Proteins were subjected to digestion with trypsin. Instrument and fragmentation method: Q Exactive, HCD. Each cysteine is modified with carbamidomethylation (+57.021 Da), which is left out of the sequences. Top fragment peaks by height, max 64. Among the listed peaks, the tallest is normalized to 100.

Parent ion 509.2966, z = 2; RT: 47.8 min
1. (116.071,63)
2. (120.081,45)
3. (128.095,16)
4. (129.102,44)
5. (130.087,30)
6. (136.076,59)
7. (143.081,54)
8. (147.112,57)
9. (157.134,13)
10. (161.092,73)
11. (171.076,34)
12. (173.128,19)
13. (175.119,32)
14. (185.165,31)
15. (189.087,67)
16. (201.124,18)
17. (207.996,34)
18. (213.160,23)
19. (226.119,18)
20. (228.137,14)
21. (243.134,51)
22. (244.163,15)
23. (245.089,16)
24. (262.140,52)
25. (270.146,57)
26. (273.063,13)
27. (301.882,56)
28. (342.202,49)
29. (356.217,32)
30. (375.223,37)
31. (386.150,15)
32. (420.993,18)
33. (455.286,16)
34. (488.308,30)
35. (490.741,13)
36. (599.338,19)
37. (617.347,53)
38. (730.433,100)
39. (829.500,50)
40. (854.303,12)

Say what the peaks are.
147.112: y1+ +K, 262.140: y2+ +D, 375.223: y3+ +L, 488.308: y4+ +L, 617.347: y5+ +E, 730.433: y6+ +L, 829.500: y7+ +V, 189.087: b2+ +ST, 129.102: y1-H2O+, 130.087: y1-NH3+, 599.338: y5-H2O+, 171.076: b2-H2O+, 270.146: b3-H2O+, 161.092: a2+, 173.128: internal TV-CO, 185.165: internal VL-CO, 201.124: internal TV, 213.160: internal VL, 243.134: internal LE, 342.202: internal VLE, 356.217: internal LEL, 455.286: internal VLEL

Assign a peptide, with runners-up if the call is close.
1) STVLELLDK, probability 99%